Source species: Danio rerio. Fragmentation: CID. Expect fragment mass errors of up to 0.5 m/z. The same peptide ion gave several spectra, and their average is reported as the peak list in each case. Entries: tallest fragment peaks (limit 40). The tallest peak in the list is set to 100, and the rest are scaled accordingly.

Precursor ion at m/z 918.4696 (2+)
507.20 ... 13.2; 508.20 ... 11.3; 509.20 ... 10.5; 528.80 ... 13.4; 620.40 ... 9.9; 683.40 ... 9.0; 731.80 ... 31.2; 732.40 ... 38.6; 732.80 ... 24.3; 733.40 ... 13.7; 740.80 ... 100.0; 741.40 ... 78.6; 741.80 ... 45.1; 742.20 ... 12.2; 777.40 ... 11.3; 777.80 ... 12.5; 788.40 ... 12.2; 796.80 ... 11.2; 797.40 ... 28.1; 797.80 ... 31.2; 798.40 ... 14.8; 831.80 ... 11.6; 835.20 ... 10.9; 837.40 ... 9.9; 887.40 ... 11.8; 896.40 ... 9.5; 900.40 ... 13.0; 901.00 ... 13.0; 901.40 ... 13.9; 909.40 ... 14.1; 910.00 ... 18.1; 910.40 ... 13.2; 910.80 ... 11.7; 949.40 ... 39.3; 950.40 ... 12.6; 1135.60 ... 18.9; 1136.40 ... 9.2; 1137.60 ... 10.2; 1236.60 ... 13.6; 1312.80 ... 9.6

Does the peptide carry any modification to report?
Yes. Reportable: carbamidomethylation on C13.

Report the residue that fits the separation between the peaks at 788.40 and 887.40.
Gap of 99.00 observed, consistent with residue mass 99.07 for valine (V).

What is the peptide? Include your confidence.
- ELLPFTSVNTNLC(+57.02)ATR, 99%

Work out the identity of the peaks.
* 507.20 = y4+
* 620.40 = y5+
* 949.40 = y8+
* 1135.60 = y10+
* 1236.60 = y11+
* 740.80 = y13++
* 797.80 = y14++
* 788.40 = b7+
* 887.40 = b8+
* 731.80 = y13-H2O++
* 683.40 = b6-H2O+
* 909.40 = precursor-H2O++
* 950.40 = y8+ isotope
* 1136.40 = y10+ isotope

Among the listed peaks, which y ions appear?
y4, y5, y8, y10, y11, y13 and y14.

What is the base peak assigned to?
m/z 740.80 is identified as y13++, representing the last 13 residues (PFTSVNTNLCATR), charge 2+.